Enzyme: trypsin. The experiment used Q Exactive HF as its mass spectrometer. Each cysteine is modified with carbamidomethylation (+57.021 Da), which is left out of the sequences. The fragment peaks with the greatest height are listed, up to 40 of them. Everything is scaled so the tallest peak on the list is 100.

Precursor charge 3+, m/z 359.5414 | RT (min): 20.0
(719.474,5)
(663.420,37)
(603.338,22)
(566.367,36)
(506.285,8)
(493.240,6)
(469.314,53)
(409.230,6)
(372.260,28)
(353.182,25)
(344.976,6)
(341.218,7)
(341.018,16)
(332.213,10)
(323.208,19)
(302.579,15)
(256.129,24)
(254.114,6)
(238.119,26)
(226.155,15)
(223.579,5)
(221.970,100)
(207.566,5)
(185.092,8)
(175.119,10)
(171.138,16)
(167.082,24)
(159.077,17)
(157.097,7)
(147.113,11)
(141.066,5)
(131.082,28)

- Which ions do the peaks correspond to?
  131.082 (a2); 141.066 (b2-H2O); 147.113 (y1); 157.097 (internal-SP-CO); 159.077 (b2); 167.082 (internal-SP-H2O); 185.092 (internal-SP); 226.155 (internal-PK); 238.119 (b3-H2O); 256.129 (b3); 323.208 (internal-PPK); 332.213 (y6^2); 353.182 (internal-PSAP); 372.260 (y3); 469.314 (y4); 493.240 (b6-H2O); 566.367 (y5); 663.420 (y6)

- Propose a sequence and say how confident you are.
  ASPSAPPPPKK [confident, 99%]

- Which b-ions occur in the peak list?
  b2 and b3.

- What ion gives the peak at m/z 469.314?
  The peak at m/z 469.314 comes from y4, that is, the last 4 residues (PPKK), charge 1+.